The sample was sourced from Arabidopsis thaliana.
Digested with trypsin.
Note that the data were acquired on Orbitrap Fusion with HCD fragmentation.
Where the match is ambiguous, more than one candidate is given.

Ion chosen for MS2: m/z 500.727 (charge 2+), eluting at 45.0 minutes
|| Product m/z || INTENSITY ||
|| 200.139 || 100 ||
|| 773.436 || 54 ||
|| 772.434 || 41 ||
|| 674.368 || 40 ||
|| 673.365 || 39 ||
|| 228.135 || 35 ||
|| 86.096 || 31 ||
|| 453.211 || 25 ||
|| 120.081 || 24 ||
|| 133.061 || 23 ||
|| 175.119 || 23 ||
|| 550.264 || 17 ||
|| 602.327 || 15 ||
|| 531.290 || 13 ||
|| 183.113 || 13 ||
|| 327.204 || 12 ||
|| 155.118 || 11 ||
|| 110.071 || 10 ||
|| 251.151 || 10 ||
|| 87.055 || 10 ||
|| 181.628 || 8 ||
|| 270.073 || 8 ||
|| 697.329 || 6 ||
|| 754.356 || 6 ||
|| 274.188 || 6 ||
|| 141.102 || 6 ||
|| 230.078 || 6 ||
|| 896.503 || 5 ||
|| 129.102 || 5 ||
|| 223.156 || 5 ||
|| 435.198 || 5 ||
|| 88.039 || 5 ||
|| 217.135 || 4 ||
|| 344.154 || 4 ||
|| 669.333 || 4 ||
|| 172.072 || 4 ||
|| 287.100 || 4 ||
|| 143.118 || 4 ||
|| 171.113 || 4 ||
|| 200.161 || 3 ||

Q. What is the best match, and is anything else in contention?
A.
* HLSDPFGNN [99%]

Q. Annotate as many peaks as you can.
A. imm(L/I) 86.10 | imm(N) 87.06 | imm(D) 88.04 | imm(H) 110.07 | imm(F) 120.08 | y1 133.06 | a2 223.16 | y2-NH3 230.08 | b2 251.15 | y3-NH3 287.10 | b4-H2O 435.20 | b4 453.21 | b5 550.26 | a6 669.33 | b6 697.33 | b7 754.36